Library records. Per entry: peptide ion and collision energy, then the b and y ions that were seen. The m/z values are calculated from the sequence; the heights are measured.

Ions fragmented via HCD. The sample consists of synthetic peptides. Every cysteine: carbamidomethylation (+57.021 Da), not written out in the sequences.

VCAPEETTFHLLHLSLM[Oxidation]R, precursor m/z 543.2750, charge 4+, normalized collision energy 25
260.106  320 [b2]
318.181  20 [y5++]
331.143  110 [b3]
386.710  30 [y6++]
428.241  10 [y10+++]
443.252  10 [y7++]
461.924  10 [y11+++]
495.606  40 [y12+++]
499.794  20 [y8++]
512.582  20 [b13+++]
522.270  70 [y4]
538.620  10 [y13+++]
557.239  20 [b5]
568.324  60 [y9++]
581.635  20 [y14+++]
613.986  1000 [y15+++]
635.354  40 [y5]
637.665  870 [y16+++]
641.858  60 [y10++]
686.281  20 [b6]
691.008  120 [y17+++]
692.382  60 [y11++]
742.906  60 [y12++]
768.369  20 [b13++]
772.413  20 [y6]
807.427  60 [y13++]
871.948  70 [y14++]
885.497  10 [y7]
920.475  140 [y15++]

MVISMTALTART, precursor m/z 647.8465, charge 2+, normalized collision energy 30
120.066  50 [y1]
231.116  820 [b2]
276.167  70 [y2]
344.200  120 [b3]
347.204  60 [y3]
431.232  90 [b4]
432.734  10 [y8++]
448.251  200 [y4]
561.336  190 [y5]
632.373  320 [y6]
733.420  520 [y7]
864.461  320 [y8]
951.493  1000 [y9]
1064.577  680 [y10]
1163.645  50 [y11]

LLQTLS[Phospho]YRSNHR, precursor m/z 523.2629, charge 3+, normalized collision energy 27
175.119  110 [y1]
227.175  310 [b2]
312.178  20 [y2]
355.234  60 [b3]
426.221  20 [y3]
500.211  110 [y7++]
556.753  170 [y8++]
607.277  610 [y9++]
671.307  1000 [y10++]
727.849  430 [y11++]
899.427  30 [b7]

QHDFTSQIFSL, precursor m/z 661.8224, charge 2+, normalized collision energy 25
132.102  110 [y1]
219.134  860 [y2]
266.125  30 [b2]
366.202  360 [y3]
381.152  10 [b3]
422.683  160 [b7++]
479.225  390 [b8++]
479.286  30 [y4]
528.220  30 [b4]
552.759  190 [b9++]
596.275  140 [b10++]
607.345  20 [y5]
629.268  80 [b5]
694.377  10 [y6]
716.300  50 [b6]
844.358  640 [b7]
957.442  1000 [b8]
1104.511  380 [b9]
1191.543  30 [b10]

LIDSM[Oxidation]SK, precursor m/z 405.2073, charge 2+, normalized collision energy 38
147.113  1000 [y1]
227.175  128 [b2]
234.145  979 [y2]
381.180  277 [y3]
468.212  426 [y4]
583.239  638 [y5]
696.323  447 [y6]

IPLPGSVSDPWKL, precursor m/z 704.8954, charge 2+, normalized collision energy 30
132.102  10 [y1]
211.144  1000 [b2]
260.197  350 [y2]
324.228  270 [b3]
421.281  30 [b4]
446.276  40 [y3]
543.329  350 [y4]
599.827  60 [y11++]
639.348  10 [b12++]
648.353  110 [y12++]
658.356  30 [y5]
664.403  20 [b7]
745.388  50 [y6]
751.435  10 [b8]
844.456  20 [y7]
866.462  260 [b9]
931.488  30 [y8]
963.515  20 [b10]
988.510  70 [y9]
1085.563  630 [y10]
1149.594  90 [b11]
1198.647  90 [y11]
1295.699  40 [y12]

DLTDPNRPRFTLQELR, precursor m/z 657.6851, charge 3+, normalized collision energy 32
175.119  500 [y1]
229.118  333 [b2]
288.203  1000 [y2]
533.275  111 [b9++]
580.333  167 [y9++]
763.931  167 [y12++]
777.905  111 [b13++]
842.426  722 [b14++]
871.968  111 [y14++]
898.968  111 [b15++]